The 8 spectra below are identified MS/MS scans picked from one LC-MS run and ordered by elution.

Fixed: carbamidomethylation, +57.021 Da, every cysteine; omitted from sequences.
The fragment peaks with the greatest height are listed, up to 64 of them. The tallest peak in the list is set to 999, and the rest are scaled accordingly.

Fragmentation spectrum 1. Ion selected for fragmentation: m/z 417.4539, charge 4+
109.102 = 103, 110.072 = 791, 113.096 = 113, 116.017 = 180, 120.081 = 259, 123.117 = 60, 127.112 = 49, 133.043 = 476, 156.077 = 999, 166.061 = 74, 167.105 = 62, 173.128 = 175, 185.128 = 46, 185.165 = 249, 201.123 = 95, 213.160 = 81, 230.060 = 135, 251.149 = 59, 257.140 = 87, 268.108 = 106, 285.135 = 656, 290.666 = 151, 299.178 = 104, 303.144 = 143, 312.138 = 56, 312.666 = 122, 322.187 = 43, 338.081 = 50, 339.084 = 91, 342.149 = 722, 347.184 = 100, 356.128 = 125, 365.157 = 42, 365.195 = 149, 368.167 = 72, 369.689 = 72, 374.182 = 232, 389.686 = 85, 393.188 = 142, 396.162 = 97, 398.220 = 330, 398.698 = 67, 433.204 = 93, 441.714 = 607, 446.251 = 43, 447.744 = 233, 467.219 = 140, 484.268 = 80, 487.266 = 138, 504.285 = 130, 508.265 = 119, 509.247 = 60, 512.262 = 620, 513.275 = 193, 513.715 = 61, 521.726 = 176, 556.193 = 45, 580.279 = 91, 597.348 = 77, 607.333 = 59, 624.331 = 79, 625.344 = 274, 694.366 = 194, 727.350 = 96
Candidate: FHINLCSGNHIAFH
Assignment confidence: 0.99
Modified residues: only the fixed ones
Formula: C75H107N23O19S
Protein: Galectin-9 (LGALS9, O00182)
Residues: 254-267
Protein's organism: Homo sapiens
Peak annotations: 156.077 y1 | 110.072 immonium H | 285.135 b2 | 512.262 b4 | 441.714 y8++ | 133.043 immonium C(cam) | 398.220 b3 | 625.344 b5 | 120.081 immonium F | 374.182 y3 | 521.726 y9++ | 365.195 HIN internal | 303.144 y2 | 393.188 b6++ | 487.266 y4 | 312.666 y5++ | 396.162 SGNH internal | 433.204 y8-NH3++ | 257.140 a2 | 389.686 y7-NH3++ | 484.268 a4 | 624.331 y5 | 597.348 a5 | 369.689 y6++ | 251.149 HI internal | 607.333 b5-H2O | 185.128 IA internal | 322.187 HIA internal

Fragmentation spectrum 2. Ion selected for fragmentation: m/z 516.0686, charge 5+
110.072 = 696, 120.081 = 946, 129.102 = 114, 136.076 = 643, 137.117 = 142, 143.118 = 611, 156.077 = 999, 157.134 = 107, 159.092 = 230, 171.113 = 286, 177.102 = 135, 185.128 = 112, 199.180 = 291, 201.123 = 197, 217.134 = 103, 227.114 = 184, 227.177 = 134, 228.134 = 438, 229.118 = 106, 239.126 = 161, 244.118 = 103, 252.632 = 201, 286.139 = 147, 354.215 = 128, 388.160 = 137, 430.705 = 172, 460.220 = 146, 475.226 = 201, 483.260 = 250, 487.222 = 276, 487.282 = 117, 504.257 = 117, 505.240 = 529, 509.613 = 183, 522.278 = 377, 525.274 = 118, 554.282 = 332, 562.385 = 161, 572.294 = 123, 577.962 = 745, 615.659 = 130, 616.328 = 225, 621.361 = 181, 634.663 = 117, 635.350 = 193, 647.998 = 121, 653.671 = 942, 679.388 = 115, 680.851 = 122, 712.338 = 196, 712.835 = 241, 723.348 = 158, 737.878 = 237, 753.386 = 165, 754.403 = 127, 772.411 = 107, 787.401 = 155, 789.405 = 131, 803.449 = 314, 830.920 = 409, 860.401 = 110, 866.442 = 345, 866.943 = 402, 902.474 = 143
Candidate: VGFNSLGGLASVNHLHLHGYYLAH
Assignment confidence: 0.99
Modified residues: none
Formula: C119H174N34O31
Protein: GDP-D-glucose phosphorylase 1 (GDPGP1, Q6ZNW5)
Residues: 203-226
Protein's organism: Homo sapiens
Peak annotations: 156.077 y1 | 120.081 immonium F | 653.671 y18+++ | 577.962 y15+++ | 110.072 immonium H | 136.076 immonium Y | 143.118 LG-CO internal | 505.240 b5 | 228.134 LGG internal | 830.920 y14++ | 866.943 y15++ iso1 | 866.442 y15++ | 554.282 y14+++ | 171.113 LG internal | 737.878 y12++ | 201.123 SL internal | 227.114 y2 | 430.705 y7++ | 723.348 y6 | 787.401 y13++ | 615.659 y16+++ | 680.851 y11++ | 525.274 y13+++ | 634.663 y17+++ | 129.102 a2 | 185.128 LA internal | 860.401 y7 | 157.134 LA-CO internal

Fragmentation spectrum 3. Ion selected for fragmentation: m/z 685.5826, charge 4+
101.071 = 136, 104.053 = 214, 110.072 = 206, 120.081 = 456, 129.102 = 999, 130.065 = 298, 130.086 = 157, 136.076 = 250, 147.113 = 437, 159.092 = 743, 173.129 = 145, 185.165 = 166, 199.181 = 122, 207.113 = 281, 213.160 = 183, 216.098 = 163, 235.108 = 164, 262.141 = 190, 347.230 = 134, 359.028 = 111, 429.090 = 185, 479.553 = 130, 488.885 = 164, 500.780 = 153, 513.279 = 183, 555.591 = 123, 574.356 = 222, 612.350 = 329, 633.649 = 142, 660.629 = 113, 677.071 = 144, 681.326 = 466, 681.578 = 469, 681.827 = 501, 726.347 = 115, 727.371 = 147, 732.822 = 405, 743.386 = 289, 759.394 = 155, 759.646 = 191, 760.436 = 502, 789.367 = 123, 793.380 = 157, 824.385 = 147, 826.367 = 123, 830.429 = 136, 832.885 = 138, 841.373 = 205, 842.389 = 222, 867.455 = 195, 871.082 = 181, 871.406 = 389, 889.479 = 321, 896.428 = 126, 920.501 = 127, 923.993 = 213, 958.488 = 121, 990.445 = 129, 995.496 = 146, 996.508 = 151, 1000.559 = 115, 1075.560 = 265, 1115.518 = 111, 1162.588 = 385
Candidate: KSFFTDDDKQDHLSWEWNLSIK
Assignment confidence: 0.99
Modified residues: none
Formula: C125H179N31O39
Protein: Rho GDP-dissociation inhibitor 2 (ARHGDIB, P52566)
Residues: 175-196
Protein's organism: Homo sapiens
Peak annotations: 129.102 y1-H2O | 159.092 immonium W | 760.436 y6 | 681.827 prec-NH3++++ iso2 | 681.578 prec-NH3++++ iso1 | 681.326 prec-NH3++++ | 120.081 immonium F | 147.113 y1 | 732.822 b12++ | 1162.588 y9 | 889.479 y7 | 207.113 SF-CO internal | 1075.560 y8 | 574.356 y5 | 110.072 immonium H | 841.373 b7 | 871.082 y21+++ | 235.108 SF internal | 488.885 b12+++ | 130.086 y1-NH3 | 633.649 y15+++ | 832.885 b14++ | 101.071 immonium Q | 347.230 y3 | 990.445 b16++ | 555.591 b14+++ | 789.367 b13++ | 726.347 b6 | 660.629 b16+++ | 1115.518 y18++

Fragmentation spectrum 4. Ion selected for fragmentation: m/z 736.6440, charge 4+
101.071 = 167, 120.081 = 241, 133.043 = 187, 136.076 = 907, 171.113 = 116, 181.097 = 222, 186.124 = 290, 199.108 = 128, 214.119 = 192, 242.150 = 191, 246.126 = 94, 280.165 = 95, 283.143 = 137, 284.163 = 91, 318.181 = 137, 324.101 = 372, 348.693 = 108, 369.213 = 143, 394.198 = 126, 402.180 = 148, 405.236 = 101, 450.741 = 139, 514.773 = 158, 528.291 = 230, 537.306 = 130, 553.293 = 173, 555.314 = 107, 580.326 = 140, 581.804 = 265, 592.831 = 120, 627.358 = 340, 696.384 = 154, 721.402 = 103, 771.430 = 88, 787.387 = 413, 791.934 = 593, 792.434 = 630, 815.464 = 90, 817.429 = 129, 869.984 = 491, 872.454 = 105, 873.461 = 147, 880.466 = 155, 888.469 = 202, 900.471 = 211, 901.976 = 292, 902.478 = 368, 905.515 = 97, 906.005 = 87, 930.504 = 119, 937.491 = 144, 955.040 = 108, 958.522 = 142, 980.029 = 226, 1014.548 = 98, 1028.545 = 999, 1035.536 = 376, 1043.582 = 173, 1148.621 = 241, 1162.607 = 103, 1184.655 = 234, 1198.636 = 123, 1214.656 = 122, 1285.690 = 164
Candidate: RNVASVCLQIGYPTVASVPHSIINGYK
Assignment confidence: 0.90
Modified residues: only the fixed ones
Formula: C131H211N37O38S
Protein: Large ribosomal subunit protein uL10 (RPLP0, P05388)
Residues: 220-246
Protein's organism: Homo sapiens
Peak annotations: 136.076 immonium Y | 792.434 y15++ iso1 | 791.934 y15++ | 787.387 b7 | 902.478 y17++ iso1 | 627.358 b6 | 901.976 y17++ | 528.291 b5 | 900.471 b8 | 133.043 immonium C(cam) | 101.071 immonium Q | 1285.690 y12 | 514.773 b9++ | 402.180 CLQ internal | 873.461 y16++ | 369.213 PTVA internal | 450.741 b8++ | 394.198 b7++ | 1198.636 b11 | 1214.656 y11 | 555.314 y10-H2O++ | 284.163 SVP internal

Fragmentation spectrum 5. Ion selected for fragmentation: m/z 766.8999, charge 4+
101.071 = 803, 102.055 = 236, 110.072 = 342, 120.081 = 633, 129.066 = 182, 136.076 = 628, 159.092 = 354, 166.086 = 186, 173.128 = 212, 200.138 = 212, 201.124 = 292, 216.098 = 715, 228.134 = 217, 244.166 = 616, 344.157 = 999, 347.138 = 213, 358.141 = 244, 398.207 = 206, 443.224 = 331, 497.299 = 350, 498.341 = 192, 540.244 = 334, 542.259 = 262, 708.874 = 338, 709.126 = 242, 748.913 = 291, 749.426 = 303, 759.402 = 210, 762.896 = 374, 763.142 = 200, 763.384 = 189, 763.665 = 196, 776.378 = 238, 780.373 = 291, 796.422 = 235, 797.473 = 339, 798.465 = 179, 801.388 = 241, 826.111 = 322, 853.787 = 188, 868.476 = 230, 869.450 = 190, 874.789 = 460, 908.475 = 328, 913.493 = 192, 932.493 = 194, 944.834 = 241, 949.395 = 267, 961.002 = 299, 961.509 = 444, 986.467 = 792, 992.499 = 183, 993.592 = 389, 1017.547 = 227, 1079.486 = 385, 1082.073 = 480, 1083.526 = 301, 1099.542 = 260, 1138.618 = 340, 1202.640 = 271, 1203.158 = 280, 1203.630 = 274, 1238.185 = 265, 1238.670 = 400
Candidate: TNQVM[Oxidation]AQIELWTHPDKYPVGVHFLPK
Assignment confidence: 0.99
Modified residues: oxidation on M5
Formula: C142H214N36O38S
Protein: Adenosylhomocysteinase (AHCY, P23526)
Residues: 363-388
Protein's organism: Homo sapiens
Peak annotations: 344.157 b3 | 101.071 immonium Q | 216.098 b2 | 120.081 immonium F | 136.076 immonium Y | 244.166 y2 | 1082.073 y18++ | 874.789 y22+++ | 961.509 y16++ iso1 | 993.592 y9 | 159.092 immonium W | 497.299 y9++ | 110.072 immonium H | 1138.618 y19++ | 797.473 y7 | 443.224 b4 | 961.002 y16++ | 748.913 y13++ | 1202.640 y20++ | 1238.185 y21++ | 776.378 b13-NH3++ | 102.055 immonium E | 1017.547 y17++ | 228.134 QV internal | 347.138 M[Oxidation]AQ internal | 200.138 QV-CO internal | 759.402 y19+++

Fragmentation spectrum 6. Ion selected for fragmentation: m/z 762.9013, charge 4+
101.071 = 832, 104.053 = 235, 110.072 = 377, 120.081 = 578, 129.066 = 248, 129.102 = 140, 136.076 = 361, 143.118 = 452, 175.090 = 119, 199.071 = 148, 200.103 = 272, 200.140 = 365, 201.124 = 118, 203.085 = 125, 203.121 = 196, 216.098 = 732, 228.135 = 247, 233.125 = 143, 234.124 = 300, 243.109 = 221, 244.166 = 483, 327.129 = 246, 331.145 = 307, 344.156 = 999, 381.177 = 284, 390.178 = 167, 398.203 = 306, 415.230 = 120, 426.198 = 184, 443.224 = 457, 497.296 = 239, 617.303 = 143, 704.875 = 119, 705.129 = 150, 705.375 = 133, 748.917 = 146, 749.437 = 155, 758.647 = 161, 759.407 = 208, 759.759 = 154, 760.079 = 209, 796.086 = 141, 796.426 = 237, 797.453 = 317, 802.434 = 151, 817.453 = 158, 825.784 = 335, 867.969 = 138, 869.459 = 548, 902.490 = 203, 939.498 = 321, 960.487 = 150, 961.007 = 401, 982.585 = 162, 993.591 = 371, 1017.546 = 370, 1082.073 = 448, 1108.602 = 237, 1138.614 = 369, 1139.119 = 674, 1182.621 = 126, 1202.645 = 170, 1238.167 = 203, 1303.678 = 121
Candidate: TNQVMAQIELWTHPDKYPVGVHFLPK
Assignment confidence: 0.99
Modified residues: none
Formula: C142H214N36O37S
Protein: Adenosylhomocysteinase (AHCY, P23526)
Residues: 363-388
Protein's organism: Homo sapiens
Peak annotations: 344.156 b3 | 101.071 immonium Q | 216.098 b2 | 1139.119 y19++ iso1 | 120.081 immonium F | 869.459 y22+++ | 244.166 y2 | 443.224 b4 | 1082.073 y18++ | 961.007 y16++ | 110.072 immonium H | 993.591 y9 | 1017.546 y17++ | 1138.614 y19++ | 200.140 QV-CO internal | 136.076 immonium Y | 825.784 y21+++ | 331.145 MAQ internal | 200.103 AQ internal | 228.135 QV internal | 327.129 b3-NH3 | 497.296 y9++ | 104.053 immonium M | 243.109 NQ internal | 759.407 y19+++ | 902.490 y23+++ | 1238.167 y21++ | 426.198 b4-NH3 | 1202.645 y20++ | 758.647 prec-NH3++++ | 817.453 y14++ | 199.071 b2-NH3 | 748.917 y13++ | 129.102 y1-H2O | 867.969 y15++ | 203.085 MA internal | 1303.678 y22++ | 415.230 a4 | 175.090 MA-CO internal

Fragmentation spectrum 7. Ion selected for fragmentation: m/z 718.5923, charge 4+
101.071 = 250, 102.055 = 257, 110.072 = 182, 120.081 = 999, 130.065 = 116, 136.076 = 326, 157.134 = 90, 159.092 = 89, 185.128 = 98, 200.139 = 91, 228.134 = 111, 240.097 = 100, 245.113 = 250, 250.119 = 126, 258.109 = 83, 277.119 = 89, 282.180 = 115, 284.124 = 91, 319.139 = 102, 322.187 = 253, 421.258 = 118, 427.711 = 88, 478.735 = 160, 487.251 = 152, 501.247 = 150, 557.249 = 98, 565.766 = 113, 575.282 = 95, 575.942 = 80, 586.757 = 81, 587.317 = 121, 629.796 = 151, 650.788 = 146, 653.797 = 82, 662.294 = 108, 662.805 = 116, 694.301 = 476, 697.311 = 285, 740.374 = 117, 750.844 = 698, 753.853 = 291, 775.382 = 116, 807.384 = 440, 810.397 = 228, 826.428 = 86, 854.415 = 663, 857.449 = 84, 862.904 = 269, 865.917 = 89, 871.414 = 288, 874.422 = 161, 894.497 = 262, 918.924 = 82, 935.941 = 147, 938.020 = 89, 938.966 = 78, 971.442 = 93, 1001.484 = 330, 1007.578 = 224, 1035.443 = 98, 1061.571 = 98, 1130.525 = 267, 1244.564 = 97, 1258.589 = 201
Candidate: ALHVGFDNFEQLLSGAHWM[Oxidation]DQHFR
Assignment confidence: 0.99
Modified residues: oxidation on M19
Formula: C130H183N37O36S
Protein: Glucose-6-phosphate isomerase (GPI, P06744)
Residues: 285-308
Protein's organism: Homo sapiens
Peak annotations: 120.081 immonium F | 750.844 y12++ | 854.415 b8 | 694.301 y11++ | 807.384 y13++ | 1001.484 b9 | 871.414 y14++ | 862.904 y14-NH3++ | 1130.525 b10 | 102.055 immonium E | 322.187 b3 | 101.071 immonium Q | 1258.589 b11 | 110.072 immonium H | 629.796 b11++ | 501.247 b9++ | 935.941 y15++ | 650.788 y10++ | 421.258 b4 | 740.374 b7 | 775.382 y13-CH4SO++ | 565.766 b10++ | 240.097 EQ-H2O internal | 1035.443 y7 | 185.128 b2 | 557.249 b10-NH3++ | 971.442 y7-CH4SO | 157.134 a2 | 159.092 immonium W | 277.119 FE internal | 427.711 b8++ | 258.109 EQ internal | 586.757 y8++

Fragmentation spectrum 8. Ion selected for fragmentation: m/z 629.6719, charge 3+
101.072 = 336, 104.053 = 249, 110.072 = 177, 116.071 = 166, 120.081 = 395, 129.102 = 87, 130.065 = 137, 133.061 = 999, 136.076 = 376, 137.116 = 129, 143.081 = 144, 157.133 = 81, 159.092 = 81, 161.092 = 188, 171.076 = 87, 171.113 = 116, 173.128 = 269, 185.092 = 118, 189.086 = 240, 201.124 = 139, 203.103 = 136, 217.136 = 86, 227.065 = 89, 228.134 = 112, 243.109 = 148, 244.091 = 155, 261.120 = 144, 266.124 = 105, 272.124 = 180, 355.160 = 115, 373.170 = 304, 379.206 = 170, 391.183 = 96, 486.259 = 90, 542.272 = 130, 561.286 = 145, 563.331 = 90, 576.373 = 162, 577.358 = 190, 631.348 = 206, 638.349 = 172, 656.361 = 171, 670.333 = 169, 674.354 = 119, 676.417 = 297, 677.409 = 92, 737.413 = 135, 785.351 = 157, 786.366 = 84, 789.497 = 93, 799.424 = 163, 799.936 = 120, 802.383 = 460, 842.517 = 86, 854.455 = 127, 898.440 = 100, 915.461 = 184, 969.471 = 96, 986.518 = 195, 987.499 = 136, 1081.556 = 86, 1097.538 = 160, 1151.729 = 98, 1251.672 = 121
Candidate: STTTIGLVQALGAHLYQN
Assignment confidence: 0.99
Modified residues: none
Formula: C83H135N23O27
Protein: C-1-tetrahydrofolate synthase, cytoplasmic (MTHFD1, P11586)
Residues: 387-404
Protein's organism: Homo sapiens
Peak annotations: 133.061 y1 | 802.383 y7 | 136.076 immonium Y | 101.072 immonium Q | 373.170 b4-H2O | 189.086 b2 | 986.518 y9 | 161.092 a2 | 915.461 y8 | 272.124 b3-H2O | 110.072 immonium H | 656.361 b7-H2O | 379.206 LGAH internal | 799.424 y15++ | 1097.538 y10-NH3 | 785.351 y7-NH3 | 244.091 y2-NH3 | 243.109 y2-H2O | 561.286 b6 | 261.120 y2 | 203.103 TT internal | 542.272 HLYQ internal | 185.092 TT-H2O internal | 171.113 IG internal | 228.134 VQ internal | 266.124 GAH internal | 898.440 y8-NH3 | 391.183 b4 | 969.471 y9-NH3 | 486.259 b5-H2O | 171.076 b2-H2O

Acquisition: Sample source (organism): Homo sapiens. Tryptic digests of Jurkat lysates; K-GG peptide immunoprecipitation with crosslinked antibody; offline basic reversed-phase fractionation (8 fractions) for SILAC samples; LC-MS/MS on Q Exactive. Sample details: strain: Jurkat; extract: K-GG peptide immunoprecipitation; method: SILAC triple labelling (light/medium/heavy), basic reversed-phase fractionation; fraction: basic reversed-phase fraction 1. The method of fragmentation was HCD.